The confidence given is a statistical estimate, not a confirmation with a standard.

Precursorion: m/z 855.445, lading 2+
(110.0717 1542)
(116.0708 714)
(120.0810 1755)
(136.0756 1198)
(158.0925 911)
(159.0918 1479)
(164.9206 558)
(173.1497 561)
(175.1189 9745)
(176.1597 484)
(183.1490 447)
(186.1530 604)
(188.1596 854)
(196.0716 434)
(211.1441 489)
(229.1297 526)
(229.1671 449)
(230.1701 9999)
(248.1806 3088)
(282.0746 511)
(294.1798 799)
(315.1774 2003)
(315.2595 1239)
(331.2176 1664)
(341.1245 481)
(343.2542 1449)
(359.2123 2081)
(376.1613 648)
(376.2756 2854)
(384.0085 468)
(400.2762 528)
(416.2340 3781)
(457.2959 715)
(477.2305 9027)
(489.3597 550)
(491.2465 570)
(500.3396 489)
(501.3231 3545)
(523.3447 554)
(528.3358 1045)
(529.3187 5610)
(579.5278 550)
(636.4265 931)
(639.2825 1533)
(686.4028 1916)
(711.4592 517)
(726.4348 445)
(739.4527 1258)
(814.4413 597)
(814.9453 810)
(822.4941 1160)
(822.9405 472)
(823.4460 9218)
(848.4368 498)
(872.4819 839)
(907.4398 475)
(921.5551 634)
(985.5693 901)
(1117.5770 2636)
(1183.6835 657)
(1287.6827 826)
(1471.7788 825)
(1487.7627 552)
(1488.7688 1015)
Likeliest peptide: (tmt)-EGLPLM(ox)VFANW(diox)R (prob. 90%)
Theoretical neutral mass: 1708.8810 Da; Matched intensity: 56%; Organism: Mus musculus; Measured neutral mass: 1708.875 Da
Interpreted peaks:
(110.0717 1542) unknown
(116.0708 714) unknown
(120.0810 1755) immonium F
(136.0756 1198) unknown
(158.0925 911) y1-17
(159.0918 1479) immonium W
(164.9206 558) unknown
(173.1497 561) unknown
(175.1189 9745) y1
(176.1597 484) unknown
(183.1490 447) unknown
(186.1530 604) unknown
(188.1596 854) unknown
(196.0716 434) unknown
(211.1441 489) unknown
(229.1297 526) unknown
(229.1671 449) unknown
(230.1701 9999) whole tag
(248.1806 3088) unknown
(282.0746 511) unknown
(294.1798 799) unknown
(315.1774 2003) unknown
(315.2595 1239) unknown
(331.2176 1664) a1
(341.1245 481) unknown
(343.2542 1449) unknown
(359.2123 2081) b1
(376.1613 648) y2-17
(376.2756 2854) unknown
(384.0085 468) unknown
(400.2762 528) unknown
(416.2340 3781) b2
(457.2959 715) unknown
(477.2305 9027) unknown
(489.3597 550) unknown
(491.2465 570) unknown
(500.3396 489) unknown
(501.3231 3545) a3
(523.3447 554) unknown
(528.3358 1045) unknown
(529.3187 5610) b3
(579.5278 550) unknown
(636.4265 931) unknown
(639.2825 1533) unknown
(686.4028 1916) unknown
(711.4592 517) a5
(726.4348 445) unknown
(739.4527 1258) b5
(814.4413 597) unknown
(814.9453 810) unknown
(822.4941 1160) b6-64
(822.9405 472) unknown
(823.4460 9218) precursor-64(2+)
(848.4368 498) unknown
(872.4819 839) unknown
(907.4398 475) y7-64
(921.5551 634) b7-64
(985.5693 901) unknown
(1117.5770 2636) y9-64
(1183.6835 657) unknown
(1287.6827 826) y11-64
(1471.7788 825) b11-64
(1487.7627 552) unknown
(1488.7688 1015) unknown

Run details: Organism: Mus musculus. The protease here was trypsin. Instrument = Q Exactive Plus; fragmentation = HCD.